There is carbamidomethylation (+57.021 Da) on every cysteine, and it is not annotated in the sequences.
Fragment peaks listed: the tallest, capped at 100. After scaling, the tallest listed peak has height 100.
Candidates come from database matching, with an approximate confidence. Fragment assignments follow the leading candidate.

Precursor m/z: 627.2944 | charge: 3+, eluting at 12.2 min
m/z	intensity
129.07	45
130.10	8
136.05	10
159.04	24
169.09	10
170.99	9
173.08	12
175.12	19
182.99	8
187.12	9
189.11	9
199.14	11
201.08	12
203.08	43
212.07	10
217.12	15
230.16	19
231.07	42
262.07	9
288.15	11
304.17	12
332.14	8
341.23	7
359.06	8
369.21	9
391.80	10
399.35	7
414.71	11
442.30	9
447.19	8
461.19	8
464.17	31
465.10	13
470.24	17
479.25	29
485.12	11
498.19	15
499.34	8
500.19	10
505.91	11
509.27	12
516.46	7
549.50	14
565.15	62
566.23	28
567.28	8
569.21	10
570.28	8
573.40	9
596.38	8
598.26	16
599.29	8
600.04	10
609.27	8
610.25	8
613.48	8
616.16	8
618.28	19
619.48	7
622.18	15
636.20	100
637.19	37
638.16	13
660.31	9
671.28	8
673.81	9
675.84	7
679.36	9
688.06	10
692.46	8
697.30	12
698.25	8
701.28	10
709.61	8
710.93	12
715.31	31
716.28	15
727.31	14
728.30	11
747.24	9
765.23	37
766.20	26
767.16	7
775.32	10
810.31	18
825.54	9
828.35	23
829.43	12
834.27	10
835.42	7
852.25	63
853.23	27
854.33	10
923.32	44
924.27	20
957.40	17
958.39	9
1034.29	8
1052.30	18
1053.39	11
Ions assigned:
175.12,y1 +R
464.17,y3 +CE
565.15,y4 +T
636.20,y5 +A
765.23,y6 +E
852.25,y7 +S
923.32,y8 +A
1052.30,y9 +E
710.93,y13²⁺
775.32,y14²⁺ +K
825.54,y15²⁺ +T
231.07,b2 +TE
332.14,b3 +T
715.31,b7
828.35,b8 +I
414.71,b8²⁺
957.40,b9 +E
479.25,b9²⁺
747.24,y6-H2O
834.27,y7-H2O
1034.29,y9-H2O
610.25,b6-H2O
697.30,b7-H2O
203.08,a2
304.17,y2 or a3
465.10,y3 M+1
566.23,y4 M+1
637.19,y5 M+1
716.28,b7 M+1
829.43,b8 M+1
853.23,y7 M+1
924.27,y8 M+1
958.39,b9 M+1
1053.39,y9 M+1
Rank 1: TETKPASIEASEATCER
Match confidence: high, 99%
PTMs: only the fixed ones
Backbone bonds with an ion: 12 of 16
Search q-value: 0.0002
Protein: MIP13707p (Caf1-105-RA, D0IQL0)
Protein's organism: Drosophila melanogaster
Observed mass: 1878.861 Da
Order not shown by the fragments: T1-E2, P5-S7, C15-E16

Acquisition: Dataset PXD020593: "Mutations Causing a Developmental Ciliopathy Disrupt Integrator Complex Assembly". Organisms in this study: Drosophila melanogaster and Homo sapiens. The protease here was trypsin. Analysis was carried out on Orbitrap Fusion. Fragment masses are of low resolution, good to about 0.5 m/z.